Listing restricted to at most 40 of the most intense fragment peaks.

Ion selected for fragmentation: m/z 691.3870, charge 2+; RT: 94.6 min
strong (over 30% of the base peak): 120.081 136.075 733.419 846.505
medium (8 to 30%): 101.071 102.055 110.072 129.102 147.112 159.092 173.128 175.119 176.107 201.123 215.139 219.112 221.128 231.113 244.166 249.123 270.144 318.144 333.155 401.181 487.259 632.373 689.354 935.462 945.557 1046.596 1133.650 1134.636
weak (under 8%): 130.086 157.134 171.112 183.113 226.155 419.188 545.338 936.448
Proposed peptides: {"FTSTVLTSTGVLR": "confident"}
Modified residues: none
Theoretical neutral mass: 1380.7613 Da
Intensity explained: 55%
Bonds covered: 6 of 12
Protein's organism: Glycine max
Observed mass: 1380.759 Da
Order taken from the database: F1-T2, S3-V5, T9-L12
Marked peaks: 120.081 -> immonium F; 173.128 -> int TV-CO; 175.119 -> y1; 183.113 -> int TV-H2O; 201.123 -> int TV; 215.139 -> int LT; 221.128 -> a2; 231.113 -> b2-H2O; 249.123 -> b2; 318.144 -> b3-H2O; 419.188 -> b4-H2O; 545.338 -> y5; 632.373 -> y6; 733.419 -> y7; 846.505 -> y8; 1133.650 -> y11

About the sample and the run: Sampled organism(s): Glycine max. The sample: material: leaf; setting: growth chamber, vermiculite; time: 28 days after planting. Proteolytic enzyme: trypsin. The instrument in this experiment was Q Exactive HF.